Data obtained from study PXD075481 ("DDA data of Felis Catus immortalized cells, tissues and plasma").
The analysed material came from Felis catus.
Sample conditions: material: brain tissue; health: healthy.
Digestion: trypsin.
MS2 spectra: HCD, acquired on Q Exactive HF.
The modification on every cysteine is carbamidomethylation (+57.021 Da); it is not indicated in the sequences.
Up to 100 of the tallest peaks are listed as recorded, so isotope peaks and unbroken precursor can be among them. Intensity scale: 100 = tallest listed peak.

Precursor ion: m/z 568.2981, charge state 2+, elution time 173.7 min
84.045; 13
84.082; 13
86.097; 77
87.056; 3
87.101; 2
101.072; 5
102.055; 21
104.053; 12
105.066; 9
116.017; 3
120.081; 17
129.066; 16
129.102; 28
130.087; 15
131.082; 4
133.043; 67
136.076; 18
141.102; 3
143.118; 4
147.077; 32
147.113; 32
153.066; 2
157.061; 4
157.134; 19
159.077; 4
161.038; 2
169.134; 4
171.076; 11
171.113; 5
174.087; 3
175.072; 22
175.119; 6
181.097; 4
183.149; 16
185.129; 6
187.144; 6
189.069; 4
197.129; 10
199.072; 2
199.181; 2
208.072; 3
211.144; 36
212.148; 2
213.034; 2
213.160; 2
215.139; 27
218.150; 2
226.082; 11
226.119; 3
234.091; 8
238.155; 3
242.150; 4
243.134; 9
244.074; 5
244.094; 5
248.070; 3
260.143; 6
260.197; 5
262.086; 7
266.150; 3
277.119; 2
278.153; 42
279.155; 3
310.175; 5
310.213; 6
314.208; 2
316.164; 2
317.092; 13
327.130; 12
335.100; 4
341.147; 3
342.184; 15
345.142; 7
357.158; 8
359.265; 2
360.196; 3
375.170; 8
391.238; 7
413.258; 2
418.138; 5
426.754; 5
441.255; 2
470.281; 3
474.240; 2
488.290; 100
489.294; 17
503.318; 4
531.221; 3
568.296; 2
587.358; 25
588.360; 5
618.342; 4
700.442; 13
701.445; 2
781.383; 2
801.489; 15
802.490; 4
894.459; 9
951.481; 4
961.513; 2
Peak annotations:
147.11  y1 +K
278.15  y2 +M
391.24  y3 +L
488.29  y4 +P
587.36  y5 +V
700.44  y6 +I
801.49  y7 +T
961.51  y8 +C
175.07  b2 +SS
335.10  b3 +C
129.10  y1-H2O
130.09  y1-NH3
260.14  y2-H2O
470.28  y4-H2O
157.06  b2-H2O
317.09  b3-H2O
418.14  b4-H2O
531.22  b5-H2O
147.08  a2
568.30  precursor^2
169.13  internal VP-CO
183.15  internal PL-CO
187.14  internal TI-CO
197.13  internal VP
211.14  internal PL
213.16  internal IV
215.14  internal TI
234.09  internal CT-CO
244.07  internal CT-H2O
248.07  internal SC
262.09  internal CT
310.21  internal IVP
314.21  internal TIV
342.18  internal PLM
357.16  internal CTI-H2O
375.17  internal CTI
441.26  internal VPLM
474.24  internal CTIV
84.08  Imm-K-NH3
86.10  Imm-L/I
104.05  Imm-M
133.04  Imm-C(cam)
87.10  Imm-L/I 13C
212.15  internal PL 13C
279.16  y2 13C
489.29  y4 13C
588.36  y5 13C
701.45  y6 13C
802.49  y7 13C
Peptide: SSCTIVPLMK
Est. probability: 99%
Could also be: n/a
Molecular formula: C48H86N12O15S2 | Bond coverage: 8 of 9 | Source protein: Fatty acid synthase (FASN, A0ABI7YDG3) | Location: 930-939 | Taxon: Felis catus | Order not shown by the fragments: none